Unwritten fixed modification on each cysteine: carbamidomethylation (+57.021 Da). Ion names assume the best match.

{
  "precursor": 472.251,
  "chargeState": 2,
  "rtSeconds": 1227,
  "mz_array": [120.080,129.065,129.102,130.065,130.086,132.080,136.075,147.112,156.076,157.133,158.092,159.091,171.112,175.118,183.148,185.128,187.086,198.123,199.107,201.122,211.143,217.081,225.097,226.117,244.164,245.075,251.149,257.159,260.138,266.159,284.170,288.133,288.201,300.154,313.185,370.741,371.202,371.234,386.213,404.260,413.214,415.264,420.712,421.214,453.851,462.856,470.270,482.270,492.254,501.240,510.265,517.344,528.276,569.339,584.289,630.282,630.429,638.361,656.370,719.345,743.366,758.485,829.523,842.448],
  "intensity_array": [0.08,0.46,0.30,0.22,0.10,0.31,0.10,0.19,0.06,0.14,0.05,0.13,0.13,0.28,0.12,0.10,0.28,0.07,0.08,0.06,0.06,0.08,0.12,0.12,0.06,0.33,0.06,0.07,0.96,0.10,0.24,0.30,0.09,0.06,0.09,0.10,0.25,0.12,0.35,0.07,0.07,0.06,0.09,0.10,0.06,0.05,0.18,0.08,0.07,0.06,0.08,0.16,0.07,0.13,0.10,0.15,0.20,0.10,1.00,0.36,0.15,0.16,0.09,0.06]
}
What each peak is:
* 147.112 = y(1)
* 284.170 = y(2)
* 371.202 = y(3)
* 470.270 = y(4)
* 569.339 = y(5)
* 656.370 = y(6)
* 842.448 = y(7)
* 288.133 = b(2)
* 129.102 = y(1)-H2O
* 130.086 = y(1)-NH3
* 266.159 = y(2)-H2O
* 638.361 = y(6)-H2O
* 413.214 = y(7)-NH3^2
* 260.138 = a(2)
* 159.091 = immonium W
Best hit: TWSVVSHK (confidence 99%)
Mods: none
Chemical formula: C43H66N12O12
Matched intensity: 39%
Bonds covered: 7 of 7
Protein: Titin (Ttn, A2ASS6)
Stretches of unproven order: none
Probable co-eluting peptide: TPLEDPNR (2+), giving y(1) 175.118, b(2) 199.107, y(3) 386.213, y(4) 501.240, y(5) 630.282, y(6) 743.366

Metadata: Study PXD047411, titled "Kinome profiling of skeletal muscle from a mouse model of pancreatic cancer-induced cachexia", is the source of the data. Biological source: Mus musculus. Digestion was done with trypsin. How were the spectra acquired? On Q Exactive HF, using HCD.